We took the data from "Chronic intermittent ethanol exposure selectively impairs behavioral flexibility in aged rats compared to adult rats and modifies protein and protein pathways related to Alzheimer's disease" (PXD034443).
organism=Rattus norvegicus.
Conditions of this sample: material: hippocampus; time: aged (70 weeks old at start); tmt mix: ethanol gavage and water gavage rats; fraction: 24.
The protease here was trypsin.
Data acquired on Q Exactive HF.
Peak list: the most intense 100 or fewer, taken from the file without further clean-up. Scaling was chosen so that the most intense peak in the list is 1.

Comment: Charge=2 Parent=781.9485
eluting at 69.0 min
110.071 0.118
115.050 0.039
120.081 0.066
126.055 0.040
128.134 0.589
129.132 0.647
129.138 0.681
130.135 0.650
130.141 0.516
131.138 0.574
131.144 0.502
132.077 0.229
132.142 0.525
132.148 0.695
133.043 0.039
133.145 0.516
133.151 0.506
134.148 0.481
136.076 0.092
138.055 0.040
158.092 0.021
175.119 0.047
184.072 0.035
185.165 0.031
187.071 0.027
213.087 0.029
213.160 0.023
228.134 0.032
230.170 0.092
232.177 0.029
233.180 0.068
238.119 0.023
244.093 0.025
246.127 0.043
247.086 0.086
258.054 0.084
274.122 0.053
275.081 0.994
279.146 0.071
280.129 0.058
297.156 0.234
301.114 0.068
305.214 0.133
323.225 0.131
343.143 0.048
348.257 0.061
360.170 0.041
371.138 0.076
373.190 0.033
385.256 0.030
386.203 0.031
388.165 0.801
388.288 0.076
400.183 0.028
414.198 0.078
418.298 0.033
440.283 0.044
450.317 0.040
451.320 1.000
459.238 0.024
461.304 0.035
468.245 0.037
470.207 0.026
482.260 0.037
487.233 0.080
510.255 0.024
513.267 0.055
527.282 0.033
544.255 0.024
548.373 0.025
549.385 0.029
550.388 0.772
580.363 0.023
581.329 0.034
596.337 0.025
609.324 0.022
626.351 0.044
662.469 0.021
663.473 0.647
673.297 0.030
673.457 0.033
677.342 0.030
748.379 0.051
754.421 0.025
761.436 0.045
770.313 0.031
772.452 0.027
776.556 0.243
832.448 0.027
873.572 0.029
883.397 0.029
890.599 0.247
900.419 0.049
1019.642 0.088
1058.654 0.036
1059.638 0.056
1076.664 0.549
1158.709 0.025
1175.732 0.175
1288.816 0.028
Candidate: NC(+57.02)LVGENLLVK(+304.21)
Conf.: 99%
PTMs: carbamidomethylation on C2 and a TMTpro tag on K11; Molecular formula: C62[13C]7H120N16[15N]2O20S; Calculated monoisotopic mass: 1561.8823 Da; Precursor mass error: +0.1 ppm; Matched intensity: 85%; Backbone bonds with an ion: 9 of 10; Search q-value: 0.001; Neutral mass: 1561.882 Da
Fragment assignments: 451.320 is y1 | 275.081 is b2 | 388.165 is b3 | 550.388 is y2 | 132.148 is reporter | 129.138 is reporter | 130.135 is reporter | 129.132 is reporter | 663.473 is y3 | 128.134 is reporter | 131.138 is reporter | 1076.664 is y7 | 132.142 is reporter | 133.145 is reporter | 130.141 is reporter | 133.151 is reporter | 131.144 is reporter | 134.148 is reporter | 890.599 is y5 | 776.556 is y4 | 1175.732 is y8 | 305.214 is intact tag | 1019.642 is y6 | 247.086 is a2 | 258.054 is b2-NH3 | 487.233 is b4 | 414.198 is internal-GENL | 371.138 is b3-NH3 | 301.114 is internal-GEN | 1059.638 is y7-NH3 | 274.122 is internal-C(+57.02)L | 900.419 is b8 | 440.283 is internal-NLLV | 246.127 is internal-C(+57.02)L-CO | 360.170 is a3 | 133.043 is Imm-C(cam) | 1058.654 is y7-H2O | 373.190 is internal-C(+57.02)LV | 228.134 is internal-NL | 185.165 is internal-LV-CO | 770.313 is b7-NH3 | 673.297 is b6 | 873.572 is y5-NH3 | 883.397 is b8-NH3 | 1288.816 is y9 | 400.183 is internal-VGEN | 187.071 is internal-GE | 470.207 is b4-NH3 | 1158.709 is y8-NH3 | 244.093 is internal-EN | 544.255 is b5 | 459.238 is a4 | 213.160 is internal-LV